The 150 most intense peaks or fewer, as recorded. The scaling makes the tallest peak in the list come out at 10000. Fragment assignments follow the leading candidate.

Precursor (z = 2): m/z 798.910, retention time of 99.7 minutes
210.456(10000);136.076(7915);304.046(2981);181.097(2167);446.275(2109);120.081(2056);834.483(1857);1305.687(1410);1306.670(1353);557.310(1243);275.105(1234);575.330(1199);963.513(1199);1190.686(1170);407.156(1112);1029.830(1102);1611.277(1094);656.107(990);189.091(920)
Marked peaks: 446.275 (y3) | 834.483 (y6) | 963.513 (y7) | 1305.687 (y10) | 407.156 (b3) | 557.310 (y4-NH3) | 275.105 (b2-NH3) | 120.081 (imm(F)) | 136.076 (imm(Y))
Suggested sequence: YQDNLEFLQWLK (probable)
Monoisotopic mass: 1595.7984 Da
Share of listed intensity explained: 47%
Bond coverage: 5 of 11
Order not shown by the fragments: Y1-Q2, N4-L5, F7-Q9, W10-K12

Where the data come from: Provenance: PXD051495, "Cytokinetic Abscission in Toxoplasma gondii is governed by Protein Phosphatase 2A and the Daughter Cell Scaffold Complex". Species: Toxoplasma gondii. Parasite lysates immunoprecipitated with anti-Ty or anti-myc on protein A beads; iST kit (IP) or urea/trypsin in-solution digestion (input); nanoLC C18 90 min gradient, Q Exactive HF, data-dependent HCD. The digesting enzyme was trypsin. Spectrometer: Q Exactive HF.